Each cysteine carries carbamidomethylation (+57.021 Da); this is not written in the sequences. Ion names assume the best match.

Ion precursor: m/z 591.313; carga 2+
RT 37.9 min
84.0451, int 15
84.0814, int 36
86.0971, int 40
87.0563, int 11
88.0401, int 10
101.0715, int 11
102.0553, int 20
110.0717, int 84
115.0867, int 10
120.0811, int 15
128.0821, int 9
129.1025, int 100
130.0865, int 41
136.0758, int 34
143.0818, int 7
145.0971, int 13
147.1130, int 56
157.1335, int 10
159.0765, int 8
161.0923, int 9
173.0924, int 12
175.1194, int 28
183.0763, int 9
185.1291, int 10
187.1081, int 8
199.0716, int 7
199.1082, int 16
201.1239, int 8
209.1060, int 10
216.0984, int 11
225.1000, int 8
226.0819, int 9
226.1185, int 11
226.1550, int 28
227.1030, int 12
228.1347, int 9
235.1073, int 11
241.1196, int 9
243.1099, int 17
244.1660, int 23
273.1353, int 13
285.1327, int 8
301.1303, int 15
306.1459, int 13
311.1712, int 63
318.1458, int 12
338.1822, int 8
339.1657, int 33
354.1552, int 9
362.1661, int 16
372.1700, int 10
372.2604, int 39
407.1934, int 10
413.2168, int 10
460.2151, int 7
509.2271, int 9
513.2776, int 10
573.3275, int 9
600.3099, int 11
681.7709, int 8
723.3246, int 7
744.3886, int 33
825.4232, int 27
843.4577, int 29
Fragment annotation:
147.1130: y1
372.2604: y3
744.3886: y6
843.4577: y7
183.0763: b2
339.1657: b4
129.1025: y1-H2O
130.0865: y1-NH3
84.0451: a1
311.1712: a4
228.1347: int AGV
84.0814: imm(K-NH3)
87.0563: imm(N)
101.0715: imm(Q)
102.0553: imm(E)
Ranking:
- [Gln->pyro-Glu]-QAGVVNEEPKK, firm
Formula: C51H84N14O18
Calculated mass: 1180.6088 Da
Bonds covered: 5 of 10
Species: Caenorhabditis elegans
Neutral mass: 1180.611 Da

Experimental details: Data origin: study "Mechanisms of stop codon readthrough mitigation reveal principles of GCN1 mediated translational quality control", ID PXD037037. Organisms in this study: Caenorhabditis elegans and Homo sapiens. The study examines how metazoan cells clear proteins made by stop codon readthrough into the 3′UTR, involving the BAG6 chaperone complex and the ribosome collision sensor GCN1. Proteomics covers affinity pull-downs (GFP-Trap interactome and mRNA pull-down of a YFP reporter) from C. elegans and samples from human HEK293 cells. Proteins were proteolysed with trypsin. Which instrument and fragmentation? Q Exactive HF and HCD.